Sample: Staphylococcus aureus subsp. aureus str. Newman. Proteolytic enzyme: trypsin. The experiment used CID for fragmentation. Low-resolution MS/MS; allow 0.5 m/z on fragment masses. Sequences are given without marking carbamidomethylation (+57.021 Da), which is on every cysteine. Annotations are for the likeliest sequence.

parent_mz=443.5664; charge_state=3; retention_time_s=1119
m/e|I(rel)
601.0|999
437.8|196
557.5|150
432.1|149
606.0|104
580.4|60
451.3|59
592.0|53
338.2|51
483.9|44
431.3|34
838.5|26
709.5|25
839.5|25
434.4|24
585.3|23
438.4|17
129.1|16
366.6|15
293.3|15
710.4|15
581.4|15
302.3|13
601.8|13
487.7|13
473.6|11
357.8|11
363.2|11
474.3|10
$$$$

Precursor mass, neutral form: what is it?
Applying (m/z − 1.00728) × 3 yields 1327.677 Da.

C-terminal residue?
R, arginine.

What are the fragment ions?
338.2: y2, 451.3: y3, 580.4: y4, 709.5: y5, 838.5: y6, 483.9: y7^2+, 557.5: y8^2+, 601.0: y9^2+, 363.2: b3, 434.4: y3-17, 592.0: y9-18^2+, 437.8: p-18^3+, 581.4: y4 M+1, 710.4: y5 M+1

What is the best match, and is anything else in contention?
KSFKEEEIYR
ID confidence: very strong
Competing matches: none found

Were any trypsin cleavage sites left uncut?
Yes, 2; the enzyme did not cut after K1 and K4.

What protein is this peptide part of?
Glucose-6-phosphate 1-dehydrogenase (zwf, A0A0H3KGM7), residues 170 to 179.

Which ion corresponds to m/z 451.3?
Identity of m/z 451.3: y3 - the last 3 residues (IYR), charge 1+.